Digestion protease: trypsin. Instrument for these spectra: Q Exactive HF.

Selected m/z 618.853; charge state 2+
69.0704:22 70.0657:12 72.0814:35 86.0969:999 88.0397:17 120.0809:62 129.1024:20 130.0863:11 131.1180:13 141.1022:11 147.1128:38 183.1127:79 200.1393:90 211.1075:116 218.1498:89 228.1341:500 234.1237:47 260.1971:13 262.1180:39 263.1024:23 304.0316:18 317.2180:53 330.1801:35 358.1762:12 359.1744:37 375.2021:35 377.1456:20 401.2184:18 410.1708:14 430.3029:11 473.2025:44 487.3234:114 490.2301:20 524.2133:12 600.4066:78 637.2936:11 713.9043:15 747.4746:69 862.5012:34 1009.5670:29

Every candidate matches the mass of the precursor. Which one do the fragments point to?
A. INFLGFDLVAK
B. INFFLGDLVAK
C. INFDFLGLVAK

INFDFLGLVAK, labeled C.

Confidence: 99%
Explained peaks:
mz,ion
147.11,y(1)
218.15,y(2)
317.22,y(3)
430.30,y(4)
487.32,y(5)
600.41,y(6)
747.47,y(7)
862.50,y(8)
1009.57,y(9)
228.13,b(2)
375.20,b(3)
490.23,b(4)
637.29,b(5)
129.10,y(1)-H2O
130.09,y(1)-NH3
211.11,b(2)-NH3
358.18,b(3)-NH3
473.20,b(4)-NH3
200.14,a(2)
234.12,int(NF-CO)
262.12,int(NF)
263.10,int(FD)
377.15,int(NFD)
410.17,int(FDF)
524.21,int(NFDF)
72.08,imm(V)
86.10,imm(L/I)
88.04,imm(D)
120.08,imm(F)